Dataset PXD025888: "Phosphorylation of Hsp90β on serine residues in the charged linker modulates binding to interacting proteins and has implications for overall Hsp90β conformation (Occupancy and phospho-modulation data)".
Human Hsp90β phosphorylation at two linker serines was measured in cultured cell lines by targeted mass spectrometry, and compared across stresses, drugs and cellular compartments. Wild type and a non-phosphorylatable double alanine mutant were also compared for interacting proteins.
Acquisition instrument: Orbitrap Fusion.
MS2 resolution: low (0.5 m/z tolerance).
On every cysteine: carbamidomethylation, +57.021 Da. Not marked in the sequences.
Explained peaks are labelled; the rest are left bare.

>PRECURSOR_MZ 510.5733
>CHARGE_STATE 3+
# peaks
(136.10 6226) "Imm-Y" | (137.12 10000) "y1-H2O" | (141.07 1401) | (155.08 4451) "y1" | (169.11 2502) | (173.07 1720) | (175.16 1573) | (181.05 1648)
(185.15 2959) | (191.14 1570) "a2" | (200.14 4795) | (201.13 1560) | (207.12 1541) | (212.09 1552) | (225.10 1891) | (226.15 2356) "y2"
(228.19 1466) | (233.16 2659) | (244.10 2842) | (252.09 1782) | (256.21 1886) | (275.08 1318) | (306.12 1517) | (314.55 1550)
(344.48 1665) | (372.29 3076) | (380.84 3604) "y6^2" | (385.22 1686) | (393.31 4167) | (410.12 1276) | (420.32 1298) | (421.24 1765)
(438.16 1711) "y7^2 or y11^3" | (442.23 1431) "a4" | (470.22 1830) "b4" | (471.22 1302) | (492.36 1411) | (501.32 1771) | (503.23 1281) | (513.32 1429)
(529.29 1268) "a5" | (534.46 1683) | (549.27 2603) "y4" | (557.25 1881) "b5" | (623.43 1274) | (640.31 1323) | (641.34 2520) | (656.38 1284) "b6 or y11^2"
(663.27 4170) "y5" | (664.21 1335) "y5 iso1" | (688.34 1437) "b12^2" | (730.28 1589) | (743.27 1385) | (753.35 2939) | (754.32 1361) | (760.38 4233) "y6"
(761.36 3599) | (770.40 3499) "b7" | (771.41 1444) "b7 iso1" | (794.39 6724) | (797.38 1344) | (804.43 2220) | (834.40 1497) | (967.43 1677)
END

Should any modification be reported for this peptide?
Yes; a heavy SILAC label on K13.

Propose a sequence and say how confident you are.
FANHSVNPNCYAK[Label:13C(6)15N(2)]
Estimated confidence: confident
Lower-ranked matches: none in contention

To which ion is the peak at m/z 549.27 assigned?
The peak at m/z 549.27 belongs to y4, i.e. the last 4 residues (CYAK), charge 1+.

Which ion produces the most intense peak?
At m/z 137.12 the ion is y1-H2O, which denotes the last residue (K), charge 1+ after loss of water.